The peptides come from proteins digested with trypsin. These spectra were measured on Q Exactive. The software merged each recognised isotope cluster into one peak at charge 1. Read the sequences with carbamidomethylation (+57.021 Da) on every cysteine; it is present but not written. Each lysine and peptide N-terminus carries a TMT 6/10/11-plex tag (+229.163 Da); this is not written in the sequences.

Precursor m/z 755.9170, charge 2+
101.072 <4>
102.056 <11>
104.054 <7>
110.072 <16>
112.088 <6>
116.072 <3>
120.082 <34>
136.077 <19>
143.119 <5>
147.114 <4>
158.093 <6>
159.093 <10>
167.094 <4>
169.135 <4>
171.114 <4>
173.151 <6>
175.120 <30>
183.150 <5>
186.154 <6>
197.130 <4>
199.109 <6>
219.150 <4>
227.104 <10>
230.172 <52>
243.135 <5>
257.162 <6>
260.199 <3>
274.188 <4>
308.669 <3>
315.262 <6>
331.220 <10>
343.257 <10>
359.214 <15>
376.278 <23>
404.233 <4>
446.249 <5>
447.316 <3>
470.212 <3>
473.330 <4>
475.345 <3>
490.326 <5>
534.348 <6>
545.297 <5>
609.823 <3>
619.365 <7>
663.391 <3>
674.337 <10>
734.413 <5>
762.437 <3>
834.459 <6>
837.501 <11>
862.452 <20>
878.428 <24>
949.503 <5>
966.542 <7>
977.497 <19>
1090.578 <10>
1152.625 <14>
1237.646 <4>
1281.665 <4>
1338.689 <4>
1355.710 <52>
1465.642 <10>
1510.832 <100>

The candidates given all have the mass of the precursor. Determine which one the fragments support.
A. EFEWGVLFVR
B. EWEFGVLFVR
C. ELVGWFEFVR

EWEFGVLFVR (B). The counts of b and y ions that match are 9 for A, 12 for B and 6 for C.

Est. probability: 0.99
What each peak is: 102.056 [Imm-E], 112.088 [Imm-R-NH3], 120.082 [Imm-F], 158.093 [y1-NH3], 159.093 [Imm-W], 175.120 [y1], 230.172 [whole tag], 257.162 [y2-NH3], 274.188 [y2], 331.220 [a1], 359.214 [b1], 404.233 [y3-NH3], 545.297 [b2], 674.337 [b3], 837.501 [y7], 878.428 [b5], 949.503 [a6], 966.542 [y8], 977.497 [b6], 1090.578 [b7], 1152.625 [y9], 1237.646 [b8], 1510.832 [parent]